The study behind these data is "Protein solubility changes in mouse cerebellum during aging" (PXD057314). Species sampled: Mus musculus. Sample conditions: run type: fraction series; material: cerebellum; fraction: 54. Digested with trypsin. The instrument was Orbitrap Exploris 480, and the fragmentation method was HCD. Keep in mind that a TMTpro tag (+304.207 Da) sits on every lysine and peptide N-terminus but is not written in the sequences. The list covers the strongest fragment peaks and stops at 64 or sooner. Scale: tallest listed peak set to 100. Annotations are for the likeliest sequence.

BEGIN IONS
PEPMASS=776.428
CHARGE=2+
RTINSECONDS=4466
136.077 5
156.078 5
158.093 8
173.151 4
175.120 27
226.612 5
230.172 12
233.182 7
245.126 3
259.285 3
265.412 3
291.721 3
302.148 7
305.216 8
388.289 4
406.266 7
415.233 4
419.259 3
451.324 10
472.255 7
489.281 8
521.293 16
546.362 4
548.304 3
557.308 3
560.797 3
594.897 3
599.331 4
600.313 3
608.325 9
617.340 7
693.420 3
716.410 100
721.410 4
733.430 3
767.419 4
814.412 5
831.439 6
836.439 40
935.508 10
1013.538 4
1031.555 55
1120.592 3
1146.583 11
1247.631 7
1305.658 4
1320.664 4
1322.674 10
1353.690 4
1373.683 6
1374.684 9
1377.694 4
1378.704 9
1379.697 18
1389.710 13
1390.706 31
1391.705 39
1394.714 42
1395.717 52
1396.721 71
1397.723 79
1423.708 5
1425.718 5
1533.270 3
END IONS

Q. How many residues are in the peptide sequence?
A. The peptide has 12 residues.

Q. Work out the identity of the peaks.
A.
- y1, 175.12
- y5, 489.28
- y6, 617.34
- y7, 716.41
- y8, 831.44
- y10, 1031.56
- y11, 1146.58
- b1, 406.27
- b2, 521.29
- b3, 608.33
- b4, 721.41
- b5, 836.44
- b6, 935.51
- b8, 1120.59
- y1-NH3, 158.09
- y2-NH3, 245.13
- y3-NH3, 302.15
- y4-NH3, 415.23
- y5-NH3, 472.26
- y6-H2O, 599.33
- y6-NH3, 600.31
- y8-NH3, 814.41
- y10-H2O, 1013.54
- a4, 693.42
- p-H2O++, 767.42
- intact tag, 305.22

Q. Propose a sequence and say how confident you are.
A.
  TDSLDVQGLGSR (99%)

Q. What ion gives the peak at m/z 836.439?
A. What appears at m/z 836.439 is b5, namely the first 5 residues (TDSLD), charge 1+.

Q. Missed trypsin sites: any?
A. It has none.

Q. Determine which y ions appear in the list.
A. y1, y5, y6, y7, y8, y10 and y11.

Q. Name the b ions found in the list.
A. b1, b2, b3, b4, b5, b6 and b8.